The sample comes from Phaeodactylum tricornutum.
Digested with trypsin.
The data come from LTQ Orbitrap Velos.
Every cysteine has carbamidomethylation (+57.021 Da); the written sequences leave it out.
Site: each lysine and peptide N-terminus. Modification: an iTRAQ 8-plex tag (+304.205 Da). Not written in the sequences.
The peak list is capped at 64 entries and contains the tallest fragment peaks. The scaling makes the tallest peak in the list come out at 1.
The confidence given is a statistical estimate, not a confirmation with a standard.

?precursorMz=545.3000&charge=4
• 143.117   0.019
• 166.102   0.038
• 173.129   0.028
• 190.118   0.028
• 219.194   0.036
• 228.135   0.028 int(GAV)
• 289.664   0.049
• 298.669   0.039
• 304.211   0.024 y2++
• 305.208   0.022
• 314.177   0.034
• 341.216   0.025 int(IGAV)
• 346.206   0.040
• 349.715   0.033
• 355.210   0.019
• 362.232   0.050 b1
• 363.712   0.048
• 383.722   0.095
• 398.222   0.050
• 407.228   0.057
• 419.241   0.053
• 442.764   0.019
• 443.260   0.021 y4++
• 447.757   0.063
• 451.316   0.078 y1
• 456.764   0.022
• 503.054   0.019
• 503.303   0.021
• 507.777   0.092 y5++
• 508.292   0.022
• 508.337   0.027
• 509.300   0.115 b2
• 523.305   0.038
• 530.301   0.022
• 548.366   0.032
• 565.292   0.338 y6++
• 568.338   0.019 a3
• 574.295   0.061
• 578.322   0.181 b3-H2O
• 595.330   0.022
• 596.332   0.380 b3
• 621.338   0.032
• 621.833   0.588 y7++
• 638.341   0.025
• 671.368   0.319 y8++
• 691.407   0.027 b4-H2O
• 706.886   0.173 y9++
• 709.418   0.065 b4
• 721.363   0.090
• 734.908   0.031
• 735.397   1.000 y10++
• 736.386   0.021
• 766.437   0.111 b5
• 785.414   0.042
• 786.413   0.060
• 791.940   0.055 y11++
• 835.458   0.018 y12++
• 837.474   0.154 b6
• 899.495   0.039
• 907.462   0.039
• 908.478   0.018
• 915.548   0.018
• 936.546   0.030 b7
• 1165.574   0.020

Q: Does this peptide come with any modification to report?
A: Modifications to report: none.

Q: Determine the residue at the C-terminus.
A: K, lysine.

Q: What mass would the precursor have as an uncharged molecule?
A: 2177.171 Da, i.e. (m/z − 1.00728) × 4.

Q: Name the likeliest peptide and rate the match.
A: GFSIGAVLDEYDRK (0.90)

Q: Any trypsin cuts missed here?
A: 1; cleavage was missed after R13.

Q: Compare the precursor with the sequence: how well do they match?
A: -10.7 ppm, based on a calculated m/z of 545.3058.

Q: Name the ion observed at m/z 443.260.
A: Ion: y4++. m/z: 443.260. Corresponds to the last 4 residues (YDRK), charge 2+.

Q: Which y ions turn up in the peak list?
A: y1, y2, y4, y5, y6, y7, y8, y9, y10, y11 and y12.